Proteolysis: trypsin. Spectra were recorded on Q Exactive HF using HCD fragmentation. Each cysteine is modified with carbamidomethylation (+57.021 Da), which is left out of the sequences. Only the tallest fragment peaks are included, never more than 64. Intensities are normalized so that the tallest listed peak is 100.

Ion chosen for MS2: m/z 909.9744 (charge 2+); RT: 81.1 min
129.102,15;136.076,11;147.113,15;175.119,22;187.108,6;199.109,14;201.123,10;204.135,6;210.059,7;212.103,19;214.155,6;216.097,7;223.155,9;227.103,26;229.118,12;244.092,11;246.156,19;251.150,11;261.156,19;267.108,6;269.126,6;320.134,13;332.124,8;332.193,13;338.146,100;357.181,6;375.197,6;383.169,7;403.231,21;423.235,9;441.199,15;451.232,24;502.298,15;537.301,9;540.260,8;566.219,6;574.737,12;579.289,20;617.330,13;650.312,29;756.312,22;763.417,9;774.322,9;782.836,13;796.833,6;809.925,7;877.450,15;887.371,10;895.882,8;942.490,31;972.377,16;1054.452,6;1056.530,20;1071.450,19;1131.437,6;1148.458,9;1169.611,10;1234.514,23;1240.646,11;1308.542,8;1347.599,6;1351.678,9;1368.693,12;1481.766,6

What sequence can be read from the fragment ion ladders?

The 2+ precursor ion, m/z 909.9744, has neutral mass 1817.934 Da.

Reading the y ions from the C-terminus, with water plus a proton (19.018) as the start:
y1 147.113: +128.095 = K
y2 204.135: +57.022 = G
y3 261.156: +57.021 = G
y4 332.193: +71.037 = A
y5 403.231: +71.038 = A
y6 502.298: +99.067 = V
y7 617.330: +115.032 = D
y 942.490: +325.160 = residues not identified by this step
y 1056.530: +114.040 = N
y 1169.611: +113.081 = L/I
y 1240.646: +71.035 = A
Step from the final y ion to the whole peptide (MH+): 578.30 = residues not identified by this step

In the b series, reading runs from the N-terminus and begins at a proton (1.007):
b 338.146: +337.139 = residues not identified by this step
b 451.232: +113.086 = L/I
b 579.289: +128.057 = Q
b 763.417: +184.128 = a gap (could be A + L/I, in either order)
b 877.450: +114.033 = N

Together the steps give <gap 337.139>LQALN<gap 325.160>DVAAGGK, with each open stretch written as its mass. Read L as L or I.

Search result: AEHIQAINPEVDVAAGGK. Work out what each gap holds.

337.139 = AEH (calculated 337.139)
325.160 = PEV (calculated 325.164)
Calculated mass 1817.927 Da; observed 1817.934 Da.

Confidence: 99%
Fragment matches: 147.113 = y1 | 204.135 = y2 | 261.156 = y3 | 332.193 = y4 | 403.231 = y5 | 502.298 = y6 | 617.330 = y7 | 942.490 = y10 | 1056.530 = y11 | 1169.611 = y12 | 1240.646 = y13 | 809.925 = y16^2+ | 338.146 = b3 | 451.232 = b4 | 579.289 = b5 | 763.417 = b7 | 877.450 = b8 | 129.102 = y1-H2O | 187.108 = y2-NH3 | 1351.678 = y14-NH3 | 320.134 = b3-H2O | 650.312 = b12-H2O^2+ | 423.235 = a4 | 199.109 = internal PE-CO | 201.123 = internal EV-CO | 212.103 = internal NP | 223.155 = internal HI-CO | 227.103 = internal PE | 229.118 = internal EV | 251.150 = internal HI | 267.108 = internal EH | 441.199 = internal PEVD